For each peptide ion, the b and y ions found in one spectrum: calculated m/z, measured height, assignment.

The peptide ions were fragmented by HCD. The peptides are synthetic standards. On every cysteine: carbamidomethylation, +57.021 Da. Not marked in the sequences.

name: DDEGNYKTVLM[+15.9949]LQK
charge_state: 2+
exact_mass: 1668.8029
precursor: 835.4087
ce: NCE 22
ms2:
  - [147.113, 11.9, "y1+"]
  - [231.061, 2.8, "b2+"]
  - [275.171, 11.8, "y2+"]
  - [360.104, 2.6, "b3+"]
  - [388.255, 9.7, "y3+"]
  - [417.125, 2.2, "b4+"]
  - [531.168, 7.3, "b5+"]
  - [535.291, 9.5, "y4+"]
  - [570.328, 2.2, "y9++"]
  - [627.350, 4.4, "y10++"]
  - [641.785, 6.4, "b11++"]
  - [648.375, 12.7, "y5+"]
  - [655.860, 27.1, "y11++"]
  - [694.231, 13.3, "b6+"]
  - [698.327, 3.8, "b12++"]
  - [720.382, 100.0, "y12++"]
  - [747.443, 6.1, "y6+"]
  - [762.356, 8.4, "b13++"]
  - [777.895, 40.0, "y13++"]
  - [822.326, 4.2, "b7+"]
  - [848.491, 23.0, "y7+"]
  - [923.374, 5.4, "b8+"]
  - [976.586, 16.9, "y8+"]
  - [1022.443, 7.9, "b9+"]
  - [1139.649, 7.3, "y9+"]
  - [1282.562, 6.1, "b11+"]
  - [1523.705, 7.0, "b13+"]

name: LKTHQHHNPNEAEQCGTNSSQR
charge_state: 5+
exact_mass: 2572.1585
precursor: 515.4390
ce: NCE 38
ms2:
  - [175.119, 39.4, "y1+"]
  - [242.186, 13.4, "b2+"]
  - [303.178, 22.1, "y2+"]
  - [332.842, 13.8, "b8+++"]
  - [390.210, 58.0, "y3+"]
  - [403.207, 17.7, "b10+++"]
  - [441.738, 16.1, "b7++"]
  - [446.222, 31.9, "b11+++"]
  - [469.901, 21.6, "b12+++"]
  - [477.242, 100.0, "y4+"]
  - [480.293, 8.9, "b4+"]
  - [498.760, 81.7, "b8++"]
  - [547.286, 14.3, "b9++"]
  - [591.284, 85.5, "y5+"]
  - [604.308, 46.2, "b10++"]
  - [668.829, 70.3, "b11++"]
  - [692.332, 24.1, "y6+"]
  - [704.347, 51.6, "b12++"]
  - [745.410, 10.7, "b6+"]
  - [749.354, 30.5, "y7+"]
  - [768.869, 26.4, "b13++"]
  - [882.469, 11.4, "b7+"]
  - [996.512, 20.1, "b8+"]

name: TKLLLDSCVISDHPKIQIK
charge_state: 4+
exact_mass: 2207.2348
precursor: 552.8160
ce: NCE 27
ms2:
  - [147.113, 1.9, "y1+"]
  - [230.150, 5.4, "b2+"]
  - [260.197, 1.2, "y2+"]
  - [285.205, 0.3, "b5++"]
  - [342.718, 3.1, "b6++"]
  - [343.234, 2.5, "b3+"]
  - [355.873, 0.2, "y9+++"]
  - [363.747, 1.9, "y6++"]
  - [386.234, 2.8, "b7++"]
  - [388.255, 0.5, "y3+"]
  - [393.568, 5.6, "y10+++"]
  - [426.591, 1.5, "y11+++"]
  - [432.277, 5.2, "y7++"]
  - [456.318, 7.4, "b4+"]
  - [466.250, 2.9, "b8++"]
  - [479.934, 4.8, "y12+++"]
  - [489.790, 3.7, "y8++"]
  - [501.340, 0.4, "y4+"]
  - [508.945, 4.0, "y13+++"]
  - [515.784, 1.6, "b9++"]
  - [527.276, 0.2, "b14+++"]
  - [533.306, 40.1, "y9++"]
  - [547.287, 1.7, "y14+++"]
  - [569.402, 5.7, "b5+"]
  - [584.982, 2.9, "y15+++"]
  - [589.848, 100.0, "y10++"]
  - [622.677, 0.3, "y16+++"]
  - [629.434, 0.3, "y5+"]
  - [639.382, 48.3, "y11++"]
  - [660.371, 1.2, "y17+++"]
  - [684.429, 6.3, "b6+"]
  - [703.070, 0.5, "y18+++"]
  - [719.398, 12.8, "y12++"]
  - [726.487, 6.0, "y6+"]
  - [762.914, 7.3, "y13++"]
  - [771.461, 3.4, "b7+"]
  - [820.427, 5.3, "y14++"]
  - [863.546, 1.0, "y7+"]
  - [876.969, 3.0, "y15++"]
  - [931.492, 8.5, "b8+"]
  - [933.511, 1.7, "y16++"]
  - [978.573, 0.3, "y8+"]
  - [1030.560, 4.0, "b9+"]
  - [1031.572, 1.8, "b18++"]
  - [1065.605, 1.1, "y9+"]
  - [1178.689, 0.4, "y10+"]

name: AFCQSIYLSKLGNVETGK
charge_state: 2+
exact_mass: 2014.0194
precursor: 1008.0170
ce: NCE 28
ms2:
  - [147.113, 3.0, "y1+"]
  - [204.134, 14.9, "y2+"]
  - [219.113, 7.2, "b2+"]
  - [305.182, 28.8, "y3+"]
  - [379.143, 22.5, "b3+"]
  - [434.225, 18.9, "y4+"]
  - [507.202, 12.2, "b4+"]
  - [533.293, 8.4, "y5+"]
  - [594.234, 13.9, "b5+"]
  - [599.800, 5.4, "b10++"]
  - [647.336, 8.5, "y6+"]
  - [654.862, 5.5, "y12++"]
  - [704.357, 29.7, "y7+"]
  - [707.318, 7.8, "b6+"]
  - [754.920, 5.6, "y14++"]
  - [817.441, 25.5, "y8+"]
  - [818.949, 9.6, "y15++"]
  - [870.381, 12.2, "b7+"]
  - [898.964, 66.6, "y16++"]
  - [945.536, 19.9, "y9+"]
  - [972.498, 11.1, "y17++"]
  - [983.466, 10.4, "b8+"]
  - [1032.568, 67.7, "y10+"]
  - [1070.498, 6.1, "b9+"]
  - [1145.652, 41.1, "y11+"]
  - [1198.593, 6.7, "b10+"]
  - [1308.716, 100.0, "y12+"]
  - [1311.677, 14.0, "b11+"]
  - [1421.800, 25.9, "y13+"]
  - [1482.741, 7.3, "b13+"]
  - [1508.832, 34.1, "y14+"]
  - [1636.891, 11.5, "y15+"]
  - [1710.852, 16.3, "b15+"]

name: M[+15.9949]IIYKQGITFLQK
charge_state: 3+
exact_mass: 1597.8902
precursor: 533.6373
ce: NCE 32
ms2:
  - [147.113, 37.2, "y1+"]
  - [261.127, 42.4, "b2+"]
  - [275.171, 35.6, "y2+"]
  - [374.211, 36.8, "b3+"]
  - [388.255, 35.4, "y3+"]
  - [531.819, 46.6, "y9++"]
  - [535.324, 34.3, "y4+"]
  - [613.351, 61.0, "y10++"]
  - [636.372, 100.0, "y5+"]
  - [669.893, 62.9, "y11++"]
  - [726.435, 8.3, "y12++"]
  - [749.456, 5.9, "y6+"]
  - [793.428, 5.5, "b6+"]
  - [806.477, 88.6, "y7+"]
  - [850.449, 8.9, "b7+"]
  - [934.536, 50.0, "y8+"]

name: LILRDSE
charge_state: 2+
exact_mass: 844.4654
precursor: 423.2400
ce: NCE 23
ms2:
  - [148.060, 2.3, "y1+"]
  - [227.175, 12.6, "b2+"]
  - [235.092, 0.7, "y2+"]
  - [310.156, 0.2, "y5++"]
  - [349.713, 0.3, "b6++"]
  - [366.698, 1.5, "y6++"]
  - [496.361, 0.6, "b4+"]
  - [506.221, 5.7, "y4+"]
  - [611.388, 1.1, "b5+"]
  - [619.305, 100.0, "y5+"]
  - [698.420, 2.2, "b6+"]
  - [732.389, 20.8, "y6+"]

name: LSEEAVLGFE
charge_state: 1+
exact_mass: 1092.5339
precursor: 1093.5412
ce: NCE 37
ms2:
  - [148.060, 55.5, "y1+"]
  - [201.123, 82.3, "b2+"]
  - [295.129, 84.4, "y2+"]
  - [330.166, 45.2, "b3+"]
  - [352.150, 17.1, "y3+"]
  - [459.209, 78.9, "b4+"]
  - [465.234, 16.6, "y4+"]
  - [530.246, 100.0, "b5+"]
  - [629.314, 19.9, "b6+"]

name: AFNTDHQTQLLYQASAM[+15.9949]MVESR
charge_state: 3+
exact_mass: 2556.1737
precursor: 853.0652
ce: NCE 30
ms2:
  - [175.119, 22.7, "y1+"]
  - [219.113, 9.7, "b2+"]
  - [262.151, 30.2, "y2+"]
  - [384.673, 14.8, "y6++"]
  - [391.194, 14.6, "y3+"]
  - [490.262, 26.6, "y4+"]
  - [522.231, 30.8, "b9++"]
  - [578.773, 70.6, "b10++"]
  - [621.302, 17.8, "y5+"]
  - [635.315, 20.0, "b11++"]
  - [686.289, 12.0, "b6+"]
  - [768.338, 53.6, "y6+"]
  - [814.348, 19.0, "b7+"]
  - [816.394, 26.4, "b14++"]
  - [839.375, 38.1, "y7+"]
  - [926.407, 96.3, "y8+"]
  - [997.444, 100.0, "y9+"]
  - [1043.454, 54.8, "b9+"]
  - [1062.496, 21.0, "y18++"]
  - [1156.538, 86.5, "b10+"]
  - [1269.622, 69.5, "b11+"]
  - [1288.566, 20.6, "y11+"]
  - [1432.686, 23.4, "b12+"]